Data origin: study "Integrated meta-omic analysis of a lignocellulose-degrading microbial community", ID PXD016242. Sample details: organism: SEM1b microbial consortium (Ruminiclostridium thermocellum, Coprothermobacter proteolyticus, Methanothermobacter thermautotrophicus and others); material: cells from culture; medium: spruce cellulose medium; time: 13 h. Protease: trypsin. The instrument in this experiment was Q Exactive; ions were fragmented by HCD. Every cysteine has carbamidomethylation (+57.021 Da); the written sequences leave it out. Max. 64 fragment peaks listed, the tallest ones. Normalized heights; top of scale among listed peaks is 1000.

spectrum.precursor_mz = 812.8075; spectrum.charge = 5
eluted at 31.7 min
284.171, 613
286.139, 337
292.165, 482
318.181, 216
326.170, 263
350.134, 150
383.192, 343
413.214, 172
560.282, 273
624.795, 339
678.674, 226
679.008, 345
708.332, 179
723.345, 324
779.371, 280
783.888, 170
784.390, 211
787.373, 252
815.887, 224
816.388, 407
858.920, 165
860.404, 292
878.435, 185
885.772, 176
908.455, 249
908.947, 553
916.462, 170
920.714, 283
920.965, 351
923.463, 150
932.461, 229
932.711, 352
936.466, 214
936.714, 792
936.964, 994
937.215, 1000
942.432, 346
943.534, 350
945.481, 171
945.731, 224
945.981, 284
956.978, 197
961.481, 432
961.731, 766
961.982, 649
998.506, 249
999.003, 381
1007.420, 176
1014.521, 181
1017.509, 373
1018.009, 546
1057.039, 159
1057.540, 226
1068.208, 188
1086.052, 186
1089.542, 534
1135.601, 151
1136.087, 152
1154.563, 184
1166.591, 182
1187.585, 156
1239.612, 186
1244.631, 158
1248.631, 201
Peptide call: AFVGEYKPTHYLLDRENPISVGPLDLQM[+15.9949]HYFEHK (0.90)
PTMs: oxidation on M28 | Mass error: +0.5 ppm | Intensity explained: 30% | Bond coverage: 10 of 33 | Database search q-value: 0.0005 | Protein match: Pyruvate flavodoxin/ferredoxin oxidoreductase domain protein (Cthe_2392, A3DI15) | Residues: 189-222 | Precursor neutral mass: 4059.001 Da
Peak assignments:
284.171, 613 y2
286.139, 337 internal VGE
292.165, 482 none
318.181, 216 b3
326.170, 263 internal PLD
350.134, 150 internal GEY
383.192, 343 internal GPLD
413.214, 172 y3
560.282, 273 y4
624.795, 339 y9++
678.674, 226 b17+++
679.008, 345 b17+++ 13C
708.332, 179 none
723.345, 324 y5
779.371, 280 none
783.888, 170 y13-CH4SO++
784.390, 211 y13-CH4SO++ 13C
787.373, 252 y12++
815.887, 224 y13++
816.388, 407 y13++ 13C
858.920, 165 none
860.404, 292 y6
878.435, 185 none
885.772, 176 none
908.455, 249 none
908.947, 553 none
916.462, 170 none
920.714, 283 none
920.965, 351 none
923.463, 150 none
932.461, 229 none
932.711, 352 none
936.466, 214 none
936.714, 792 none
936.964, 994 none
937.215, 1000 none
942.432, 346 none
943.534, 350 none
945.481, 171 none
945.731, 224 none
945.981, 284 none
956.978, 197 none
961.481, 432 none
961.731, 766 none
961.982, 649 none
998.506, 249 none
999.003, 381 none
1007.420, 176 none
1014.521, 181 none
1017.509, 373 b17++
1018.009, 546 b17++ 13C
1057.039, 159 none
1057.540, 226 none
1068.208, 188 none
1086.052, 186 none
1089.542, 534 none
1135.601, 151 none
1136.087, 152 none
1154.563, 184 none
1166.591, 182 none
1187.585, 156 none
1239.612, 186 none
1244.631, 158 none
1248.631, 201 none